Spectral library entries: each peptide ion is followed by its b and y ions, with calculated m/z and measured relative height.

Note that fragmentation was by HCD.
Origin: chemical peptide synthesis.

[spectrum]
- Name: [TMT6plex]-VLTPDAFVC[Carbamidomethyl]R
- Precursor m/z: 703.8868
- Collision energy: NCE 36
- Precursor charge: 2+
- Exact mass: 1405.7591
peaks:
175.119 / 21.0 "y1"
329.239 / 56.0 "b1"
335.150 / 5.0 "y2"
432.705 / 1.0 "y7^2"
442.323 / 33.0 "b2"
543.370 / 40.0 "b3"
581.286 / 3.0 "y4"
652.324 / 100.0 "y5"
755.450 / 44.0 "b5"
767.350 / 3.0 "y6"
826.487 / 27.0 "b6"
864.403 / 35.0 "y7"
965.451 / 21.0 "y8"
973.556 / 25.0 "b7"
1072.624 / 9.0 "b8"
1078.535 / 46.0 "y9"
1232.655 / 5.0 "b9"

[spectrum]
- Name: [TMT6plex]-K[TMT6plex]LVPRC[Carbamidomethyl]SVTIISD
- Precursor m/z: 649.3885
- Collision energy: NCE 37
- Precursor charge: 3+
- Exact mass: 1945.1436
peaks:
134.045 / 14.0 "y1"
221.077 / 40.0 "y2"
294.218 / 20.0 "b1^2"
334.161 / 3.0 "y3"
350.760 / 7.0 "b2^2"
400.294 / 12.0 "b3^2"
526.871 / 3.0 "b5^2"
548.293 / 9.0 "y5"
587.428 / 13.0 "b1"
699.936 / 13.0 "b8^2"
750.460 / 100.0 "b9^2"
799.581 / 5.0 "b3"
807.002 / 35.0 "b10^2"
863.544 / 4.0 "b11^2"
1147.578 / 2.0 "y10"

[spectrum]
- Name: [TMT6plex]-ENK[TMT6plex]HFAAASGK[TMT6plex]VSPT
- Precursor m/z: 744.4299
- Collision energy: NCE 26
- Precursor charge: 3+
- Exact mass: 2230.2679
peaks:
217.118 / 29.6 "y2"
304.150 / 7.4 "y3"
359.213 / 11.1 "b1"
415.760 / 14.8 "b3^2"
473.256 / 3.7 "b2"
484.290 / 55.6 "b4^2"
557.824 / 100.0 "b5^2"
593.343 / 77.8 "b6^2"
628.861 / 92.6 "b7^2"
664.380 / 92.6 "b8^2"
707.896 / 37.0 "b9^2"
817.498 / 18.5 "y6"
830.514 / 7.4 "b3"
880.017 / 3.7 "y13^2"
904.530 / 37.0 "y7"
915.035 / 11.1 "b11^2"
937.038 / 11.1 "y14^2"
964.570 / 11.1 "b12^2"
975.567 / 25.9 "y8"
1008.086 / 18.5 "b13^2"
1046.604 / 22.2 "y9"
1117.641 / 29.6 "y10"
1264.710 / 11.1 "y11"

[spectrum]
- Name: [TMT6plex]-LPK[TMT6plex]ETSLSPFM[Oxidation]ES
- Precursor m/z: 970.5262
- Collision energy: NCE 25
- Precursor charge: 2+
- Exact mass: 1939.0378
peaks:
343.254 / 51.0 "b1"
382.128 / 12.0 "y3"
529.196 / 2.0 "y4"
557.847 / 3.0 "b6^2"
614.389 / 14.0 "b7^2"
626.249 / 71.0 "y5"
657.905 / 39.0 "b8^2"
706.432 / 3.0 "b9^2"
713.281 / 24.0 "y6"
779.966 / 30.0 "b10^2"
797.565 / 3.0 "b3"
799.403 / 15.0 "y12^2"
826.365 / 2.0 "y7"
853.484 / 55.0 "b11^2"
913.397 / 3.0 "y8"
918.005 / 100.0 "b12^2"
926.608 / 8.0 "b4"
1014.445 / 4.0 "y9"
1027.655 / 5.0 "b5"
1114.687 / 5.0 "b6"
1227.771 / 23.0 "b7"
1314.803 / 50.0 "b8"
1558.925 / 5.0 "b10"
1597.798 / 20.0 "y12"